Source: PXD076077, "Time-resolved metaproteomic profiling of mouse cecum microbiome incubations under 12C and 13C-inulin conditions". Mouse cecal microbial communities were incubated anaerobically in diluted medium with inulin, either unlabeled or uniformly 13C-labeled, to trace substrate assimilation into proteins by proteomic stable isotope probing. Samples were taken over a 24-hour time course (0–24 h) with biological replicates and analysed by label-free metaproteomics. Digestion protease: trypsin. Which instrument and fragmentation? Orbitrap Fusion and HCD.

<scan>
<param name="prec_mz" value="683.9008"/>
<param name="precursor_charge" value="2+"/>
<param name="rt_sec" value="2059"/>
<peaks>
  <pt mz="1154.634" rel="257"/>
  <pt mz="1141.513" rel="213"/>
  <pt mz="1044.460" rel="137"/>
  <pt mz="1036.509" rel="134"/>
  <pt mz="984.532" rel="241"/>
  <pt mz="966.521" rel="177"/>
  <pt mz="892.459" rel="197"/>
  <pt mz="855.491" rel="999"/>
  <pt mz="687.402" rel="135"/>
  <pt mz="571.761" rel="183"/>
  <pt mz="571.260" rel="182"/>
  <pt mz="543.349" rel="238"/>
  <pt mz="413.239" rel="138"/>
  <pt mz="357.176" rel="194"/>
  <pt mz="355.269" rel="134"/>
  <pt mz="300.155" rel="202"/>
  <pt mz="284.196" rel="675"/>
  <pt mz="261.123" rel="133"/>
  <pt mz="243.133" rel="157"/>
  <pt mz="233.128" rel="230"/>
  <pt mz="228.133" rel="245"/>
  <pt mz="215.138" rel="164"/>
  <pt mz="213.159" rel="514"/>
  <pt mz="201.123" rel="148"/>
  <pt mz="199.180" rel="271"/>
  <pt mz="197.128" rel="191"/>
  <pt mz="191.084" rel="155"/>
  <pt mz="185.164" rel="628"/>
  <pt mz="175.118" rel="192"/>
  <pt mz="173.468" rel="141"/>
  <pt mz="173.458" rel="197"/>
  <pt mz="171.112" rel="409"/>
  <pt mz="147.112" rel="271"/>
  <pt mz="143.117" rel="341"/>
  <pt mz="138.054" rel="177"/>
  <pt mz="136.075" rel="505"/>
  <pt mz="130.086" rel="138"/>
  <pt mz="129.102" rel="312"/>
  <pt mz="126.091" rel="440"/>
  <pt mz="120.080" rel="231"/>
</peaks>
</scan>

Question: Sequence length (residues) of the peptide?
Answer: It has 14 residues.

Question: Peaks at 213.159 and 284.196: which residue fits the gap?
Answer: Observed 71.037, residue mass 71.037, matched to alanine (A).

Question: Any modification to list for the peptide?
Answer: Modifications to report: none.

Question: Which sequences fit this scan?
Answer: VIAVEPAGSPVLSK
Conf.: confident

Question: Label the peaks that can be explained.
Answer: 129.102 y1-H2O, 130.086 y1-NH3, 143.117 int(AV-CO), 147.112 y1, 171.112 int(AV), 185.164 a2, 197.128 int(PV), 201.123 int(LS), 213.159 b2, 284.196 b3, 300.155 int(AVE), 413.239 int(IAVE), 543.349 y5, 687.402 y7, 855.491 y9, 966.521 y10-H2O, 984.532 y10, 1154.634 y12

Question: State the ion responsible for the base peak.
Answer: The ion y9 gives the peak at m/z 855.491; it corresponds to the last 9 residues (PAGSPVLSK), charge 1+.